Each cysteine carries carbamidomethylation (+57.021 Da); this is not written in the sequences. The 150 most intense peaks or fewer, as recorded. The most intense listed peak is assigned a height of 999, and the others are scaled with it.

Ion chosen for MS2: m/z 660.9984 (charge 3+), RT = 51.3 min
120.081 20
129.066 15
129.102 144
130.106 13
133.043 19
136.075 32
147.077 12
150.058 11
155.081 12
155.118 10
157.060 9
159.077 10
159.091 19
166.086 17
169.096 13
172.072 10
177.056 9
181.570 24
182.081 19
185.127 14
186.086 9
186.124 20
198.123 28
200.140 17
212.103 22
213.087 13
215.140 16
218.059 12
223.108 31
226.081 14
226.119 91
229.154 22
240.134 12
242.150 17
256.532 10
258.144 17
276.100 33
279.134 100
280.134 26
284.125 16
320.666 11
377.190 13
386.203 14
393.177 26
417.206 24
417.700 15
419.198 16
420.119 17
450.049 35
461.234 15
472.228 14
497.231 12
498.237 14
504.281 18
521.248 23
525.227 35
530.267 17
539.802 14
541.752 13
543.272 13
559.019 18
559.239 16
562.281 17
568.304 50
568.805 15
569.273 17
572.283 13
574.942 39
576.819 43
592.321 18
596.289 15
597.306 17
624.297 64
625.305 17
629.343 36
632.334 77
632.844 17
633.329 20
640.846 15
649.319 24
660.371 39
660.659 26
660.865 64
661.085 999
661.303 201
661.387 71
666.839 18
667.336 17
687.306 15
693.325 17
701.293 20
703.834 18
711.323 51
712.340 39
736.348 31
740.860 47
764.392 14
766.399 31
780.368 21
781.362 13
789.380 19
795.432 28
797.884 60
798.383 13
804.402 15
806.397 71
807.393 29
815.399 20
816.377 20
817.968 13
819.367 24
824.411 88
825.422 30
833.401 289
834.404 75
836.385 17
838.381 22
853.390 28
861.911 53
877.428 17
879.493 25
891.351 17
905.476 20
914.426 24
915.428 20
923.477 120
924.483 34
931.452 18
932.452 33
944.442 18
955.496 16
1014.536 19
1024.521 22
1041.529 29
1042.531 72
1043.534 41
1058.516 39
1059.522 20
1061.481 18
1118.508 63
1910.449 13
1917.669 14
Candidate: CNIHVSLVPQPSSTGEQK
Match confidence: 0.99
PTMs: only the fixed ones; Monoisotopic mass: 1979.9735 Da; Precursor mass error: -0.1 ppm; Bonds covered: 11 of 17; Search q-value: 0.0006; Source protein: CTP synthase 1 (CTPS1, P17812); Residues: 176-193; Measured neutral mass: 1979.973 Da; Termini: one end was not made by the enzyme; Residues whose order the peaks leave open: C1-H4, P9-Q10, E16-K18
Peak annotations: y4 at 461.234; y5 at 562.281; y6 at 649.319; y7 at 736.348; y8 at 833.401; y8++ at 417.206; y10 at 1058.516; b4 at 525.227; b5 at 624.297; b6 at 711.323; b7 at 824.411; b8 at 923.477; b12++ at 666.839; b15++ at 789.380; y1-H2O at 129.102; y2-NH3 at 258.144; y3-H2O at 386.203; y8-H2O at 815.399; y8-NH3 at 816.377; y9-NH3 at 944.442; y9-H2O++ at 472.228; y10-NH3++ at 521.248; b6-H2O at 693.325; b7-H2O at 806.397; b8-H2O at 905.476; a1 at 133.043; a4 at 497.231; internal PSSTGE at 559.239; y1-H2O isotope at 130.106; b5 isotope at 625.305; b12++ isotope at 667.336; y8 isotope at 834.404; b8 isotope at 924.483; y10 isotope at 1059.522

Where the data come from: Sample species: Homo sapiens. The study determines cryo-EM structures of assembled TDP-43 filaments from prefrontal cortex of individuals with type A FTLD-TDP. Mass spectrometry of the sarkosyl-insoluble, pronase-treated filament fraction was used to identify post-translational modifications of assembled TDP-43. The two runs are STAGE-tip fractions of chymotryptic digests; there is no control group. Protease: chymotrypsin. The measurements used Orbitrap Eclipse as the mass spectrometer and HCD for fragmentation.